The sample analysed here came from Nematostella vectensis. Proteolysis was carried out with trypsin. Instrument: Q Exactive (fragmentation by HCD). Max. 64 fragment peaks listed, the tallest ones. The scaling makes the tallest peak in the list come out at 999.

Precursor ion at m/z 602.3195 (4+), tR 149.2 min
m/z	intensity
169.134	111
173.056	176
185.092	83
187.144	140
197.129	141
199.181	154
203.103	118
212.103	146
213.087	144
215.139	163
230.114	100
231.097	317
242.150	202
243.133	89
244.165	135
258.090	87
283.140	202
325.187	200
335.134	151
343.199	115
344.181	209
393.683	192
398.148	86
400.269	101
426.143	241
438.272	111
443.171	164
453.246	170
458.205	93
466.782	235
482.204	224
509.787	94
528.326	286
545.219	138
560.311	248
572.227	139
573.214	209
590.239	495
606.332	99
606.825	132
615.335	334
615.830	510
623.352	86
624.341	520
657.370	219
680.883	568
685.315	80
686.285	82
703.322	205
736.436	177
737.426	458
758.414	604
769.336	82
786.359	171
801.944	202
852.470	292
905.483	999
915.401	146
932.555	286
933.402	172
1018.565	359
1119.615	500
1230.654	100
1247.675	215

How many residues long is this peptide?
20 residues long.

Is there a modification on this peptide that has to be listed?
Reportable modification: yes; carbamidomethylation on C4.

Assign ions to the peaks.
244.165 [y2]; 400.269 [y3]; 528.326 [y4]; 657.370 [y5]; 758.414 [y6]; 905.483 [y7]; 453.246 [y7++]; 1018.565 [y8]; 509.787 [y8++]; 1119.615 [y9]; 560.311 [y9++]; 1247.675 [y10]; 624.341 [y10++]; 680.883 [y11++]; 737.426 [y12++]; 801.944 [y13++]; 852.470 [y14++]; 283.140 [b3]; 443.171 [b4]; 590.239 [b5]; 703.322 [b6]; 1230.654 [y10-NH3]; 615.335 [y10-H2O++]; 615.830 [y10-NH3++]; 426.143 [b4-NH3]; 572.227 [b5-H2O]; 573.214 [b5-NH3]; 685.315 [b6-H2O]; 786.359 [b7-H2O]; 915.401 [b8-H2O]; 187.144 [int. LT-CO]; 197.129 [int. LT-H2O]; 203.103 [int. TE-CO]; 212.103 [int. QT-H2O]; 213.087 [int. TE-H2O]; 215.139 [int. LT]; 230.114 [int. QT]; 231.097 [int. TE]; 242.150 [int. IQ]; 243.133 [int. EL]; 258.090 [int. PC[Carbamidomethyl]]; 325.187 [int. IQT-H2O]; 343.199 [int. IQT]; 344.181 [int. LTE]

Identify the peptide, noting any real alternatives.
QGPC[Carbamidomethyl]FLTELIQTIFTEQRPK
Match confidence: confident

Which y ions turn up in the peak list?
y2, y3, y4, y5, y6, y7, y8, y9, y10, y11, y12, y13 and y14.